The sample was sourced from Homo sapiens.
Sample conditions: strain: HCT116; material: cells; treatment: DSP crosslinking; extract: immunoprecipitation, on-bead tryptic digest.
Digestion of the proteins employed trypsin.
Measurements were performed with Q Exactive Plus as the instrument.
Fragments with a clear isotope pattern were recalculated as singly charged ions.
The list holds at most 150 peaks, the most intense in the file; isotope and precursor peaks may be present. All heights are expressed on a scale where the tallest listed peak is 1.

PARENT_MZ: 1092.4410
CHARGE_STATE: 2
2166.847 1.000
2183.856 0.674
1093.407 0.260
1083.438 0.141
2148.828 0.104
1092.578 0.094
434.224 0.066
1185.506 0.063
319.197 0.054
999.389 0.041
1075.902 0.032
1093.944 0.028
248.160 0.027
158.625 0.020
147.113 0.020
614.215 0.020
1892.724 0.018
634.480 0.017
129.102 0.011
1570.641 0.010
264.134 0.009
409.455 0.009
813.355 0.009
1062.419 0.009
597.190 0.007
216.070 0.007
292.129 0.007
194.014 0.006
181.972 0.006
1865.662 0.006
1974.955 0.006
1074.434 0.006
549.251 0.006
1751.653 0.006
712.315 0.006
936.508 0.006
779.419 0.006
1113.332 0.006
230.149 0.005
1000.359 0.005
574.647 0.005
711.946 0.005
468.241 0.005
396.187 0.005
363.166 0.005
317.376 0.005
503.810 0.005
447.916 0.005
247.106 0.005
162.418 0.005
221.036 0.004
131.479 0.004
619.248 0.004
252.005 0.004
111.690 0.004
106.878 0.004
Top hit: QYANDNGVDGEWTYDDATK with a sodium ion in place of a proton (+21.982 Da) (unlocalised)
Certainty: 0.40
Could also be: anything else (prob. 0.60)
Observed mass: 2182.867 Da
Peaks accounted for: y1 at 147.113 | y2 at 248.160 | y3 at 319.197 | y4 at 434.224 | y5 at 549.251 | y6 at 712.315 | y7 at 813.355 | y10 at 1185.506 | b2 at 292.129 | b3 at 363.166 | b5 at 614.215 | y1-H2O at 129.102 | y2-H2O at 230.149 | b5-NH3 at 597.190 | a2 at 264.134 | p-H2O^2 at 1083.438